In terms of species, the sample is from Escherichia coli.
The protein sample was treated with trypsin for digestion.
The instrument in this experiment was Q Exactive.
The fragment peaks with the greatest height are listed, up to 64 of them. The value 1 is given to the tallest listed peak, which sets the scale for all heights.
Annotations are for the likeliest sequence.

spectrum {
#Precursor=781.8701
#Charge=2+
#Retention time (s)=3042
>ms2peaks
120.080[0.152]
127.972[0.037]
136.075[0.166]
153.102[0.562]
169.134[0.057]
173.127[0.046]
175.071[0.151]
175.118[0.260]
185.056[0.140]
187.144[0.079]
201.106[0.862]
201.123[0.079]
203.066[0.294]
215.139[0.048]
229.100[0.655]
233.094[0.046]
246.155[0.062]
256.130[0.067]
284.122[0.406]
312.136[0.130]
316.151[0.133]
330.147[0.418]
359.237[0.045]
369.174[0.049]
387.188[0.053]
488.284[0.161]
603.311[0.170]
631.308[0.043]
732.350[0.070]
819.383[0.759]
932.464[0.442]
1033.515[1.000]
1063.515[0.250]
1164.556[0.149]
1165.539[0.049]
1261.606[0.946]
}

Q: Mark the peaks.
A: 175.118 [y(1)]; 246.155 [y(2)]; 359.237 [y(3)]; 488.284 [y(4)]; 603.311 [y(5)]; 732.350 [y(6)]; 819.383 [y(7)]; 932.464 [y(8)]; 1033.515 [y(9)]; 1164.556 [y(10)]; 1261.606 [y(11)]; 631.308 [y(11)++]; 203.066 [b(2)]; 185.056 [b(2)-H2O]; 284.122 [b(3)-H2O]; 175.071 [a(2)]; 173.127 [LS-CO internal]; 187.144 [TL-CO internal]; 201.106 [PM-CO internal]; 201.123 [LS internal]; 215.139 [TL internal]; 229.100 [PM internal]; 233.094 [MT internal]; 312.136 [PMT-H2O internal]; 330.147 [PMT internal]

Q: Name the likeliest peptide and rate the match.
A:
1. DSVPMTLSEDEIAR (very high)

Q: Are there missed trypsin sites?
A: Count: 0.

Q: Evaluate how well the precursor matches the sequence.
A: The expected m/z is 781.8720, making the error -2.4 ppm.